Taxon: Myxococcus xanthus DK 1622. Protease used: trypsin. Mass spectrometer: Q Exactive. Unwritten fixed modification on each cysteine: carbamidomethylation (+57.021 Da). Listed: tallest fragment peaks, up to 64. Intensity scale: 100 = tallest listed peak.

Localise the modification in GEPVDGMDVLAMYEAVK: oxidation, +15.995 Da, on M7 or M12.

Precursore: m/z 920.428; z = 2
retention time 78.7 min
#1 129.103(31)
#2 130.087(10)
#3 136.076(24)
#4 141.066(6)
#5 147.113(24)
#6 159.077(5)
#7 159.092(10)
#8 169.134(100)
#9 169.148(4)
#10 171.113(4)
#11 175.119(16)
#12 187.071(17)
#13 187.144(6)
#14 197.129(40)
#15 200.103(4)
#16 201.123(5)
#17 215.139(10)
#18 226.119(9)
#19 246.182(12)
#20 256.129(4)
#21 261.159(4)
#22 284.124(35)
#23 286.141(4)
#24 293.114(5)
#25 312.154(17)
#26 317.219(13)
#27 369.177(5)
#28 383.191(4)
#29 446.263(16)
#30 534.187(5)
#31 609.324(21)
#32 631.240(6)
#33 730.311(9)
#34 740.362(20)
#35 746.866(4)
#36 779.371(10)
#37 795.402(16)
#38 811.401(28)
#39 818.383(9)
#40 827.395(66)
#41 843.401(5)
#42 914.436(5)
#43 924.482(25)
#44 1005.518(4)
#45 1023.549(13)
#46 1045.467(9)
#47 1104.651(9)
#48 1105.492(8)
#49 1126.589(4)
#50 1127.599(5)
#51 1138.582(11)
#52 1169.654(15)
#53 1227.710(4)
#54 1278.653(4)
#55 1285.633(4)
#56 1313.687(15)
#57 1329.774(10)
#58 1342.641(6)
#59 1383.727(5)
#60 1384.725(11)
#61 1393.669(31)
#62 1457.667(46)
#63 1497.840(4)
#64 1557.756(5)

The site of modification is M7; the peptide is GEPVDGM(ox)DVLAMYEAVK. y6 at 740.362, y7 at 811.401 and y8 at 924.482 can be explained by M7 but not by M12.

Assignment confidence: very high, 99%
Peak identities:
ion	m/z
y1	147.113
y2	246.182
y3	317.219
y4	446.263
y5	609.324
y6	740.362
y7	811.401
y8	924.482
y9	1023.549
y10	1138.582
y12	1342.641
y13	1457.667
y15++	827.395
b2	187.071
b3	284.124
b4	383.191
y1-H2O	129.103
y1-NH3	130.087
y13-CH4SO	1393.669
y15-CH4SO++	795.402
y15-H2O++	818.383
a2	159.077
a3	256.129
int(PV-CO)	169.134
int(AV)	171.113
int(PV)	197.129
int(YE)	293.114
int(PVD)	312.154
int(PVDG)	369.177
int(PVDGM(ox)D)	631.240
imm Y	136.076